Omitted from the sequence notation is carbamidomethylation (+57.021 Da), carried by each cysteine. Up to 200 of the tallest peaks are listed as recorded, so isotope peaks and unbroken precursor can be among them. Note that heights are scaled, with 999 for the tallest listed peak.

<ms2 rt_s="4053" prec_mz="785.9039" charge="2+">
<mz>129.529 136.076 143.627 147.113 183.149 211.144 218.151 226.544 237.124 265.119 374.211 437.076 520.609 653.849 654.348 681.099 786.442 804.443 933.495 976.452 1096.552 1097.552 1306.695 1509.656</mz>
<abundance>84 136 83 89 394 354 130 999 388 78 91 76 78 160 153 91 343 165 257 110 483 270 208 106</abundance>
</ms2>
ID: TYPLYEDSSIALAK (90%)
Molecular formula: C72H111N15O24; Calculated monoisotopic mass: 1569.7926 Da; Bonds covered: 6 of 13; Source protein: M18 family aminopeptidase (SAMN02745226_00686, A0A1M7SBR1); Protein's organism: Fervidobacterium gondwanense; Order taken from the database: T1-Y2, P3-L4, D7-L12
Assigned peaks: {"136.076": "Imm-Y", "147.113": "y_1", "183.149": "PL-CO internal", "211.144": "PL internal", "218.151": "y_2", "237.124": "a_2", "265.119": "b_2", "374.211": "YPL internal", "653.849": "y_12^2+", "654.348": "y_12^2+ 13C", "804.443": "y_8", "933.495": "y_9", "1096.552": "y_10", "1097.552": "y_10 13C", "1306.695": "y_12"}

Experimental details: Sampled organism(s): Fervidobacterium gondwanense DSM 13020. Recorded for this sample: strain: DSM 13020; genome: CP126501. Digestion of the proteins employed trypsin. Instrument of acquisition: Orbitrap Exploris 480.